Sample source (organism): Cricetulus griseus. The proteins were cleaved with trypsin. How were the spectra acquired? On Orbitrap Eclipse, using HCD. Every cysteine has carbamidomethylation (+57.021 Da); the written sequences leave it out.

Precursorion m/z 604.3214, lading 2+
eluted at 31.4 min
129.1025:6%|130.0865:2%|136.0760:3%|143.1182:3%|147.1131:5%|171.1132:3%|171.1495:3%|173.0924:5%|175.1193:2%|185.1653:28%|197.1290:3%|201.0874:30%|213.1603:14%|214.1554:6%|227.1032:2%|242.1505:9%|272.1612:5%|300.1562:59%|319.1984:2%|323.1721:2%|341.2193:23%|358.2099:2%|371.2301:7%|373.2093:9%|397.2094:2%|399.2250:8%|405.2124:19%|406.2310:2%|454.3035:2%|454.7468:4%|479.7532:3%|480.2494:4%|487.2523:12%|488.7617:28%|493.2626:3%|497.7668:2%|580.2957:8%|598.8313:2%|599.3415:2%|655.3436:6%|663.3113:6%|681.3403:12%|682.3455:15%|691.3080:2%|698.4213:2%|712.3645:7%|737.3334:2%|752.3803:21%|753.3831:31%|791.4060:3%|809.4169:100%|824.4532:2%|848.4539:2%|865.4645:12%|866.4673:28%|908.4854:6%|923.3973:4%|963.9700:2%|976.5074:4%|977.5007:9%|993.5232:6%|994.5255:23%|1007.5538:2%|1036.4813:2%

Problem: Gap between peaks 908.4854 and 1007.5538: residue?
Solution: The distance between the peaks is 99.0684, which fits the residue mass of valine (V), 99.0684.

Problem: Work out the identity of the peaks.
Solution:
ion	m/z
y1	147.11
y4	487.25
y6	655.34
y7	712.36
y8	809.42
y8++	405.21
y9	908.49
y9++	454.75
y10	1007.55
b2	201.09
b3	300.16
b4	399.23
y1-H2O	129.10
y1-NH3	130.09
y8-H2O	791.41
a2	173.09
a3	272.16
a4	371.23
int. VP	197.13
int. PGPA	323.17

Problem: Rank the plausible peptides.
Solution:
1) AEVVPGPAPQDK, probability 99%
Looks chimeric with: VIQIATSSSTAK [z=2] - b2 213.16, y3 319.20, b3 341.22, y4 406.23, b4 454.30, y5 493.26, y6 580.30, y7 681.34, y8 752.38, y9 865.46, y10 993.52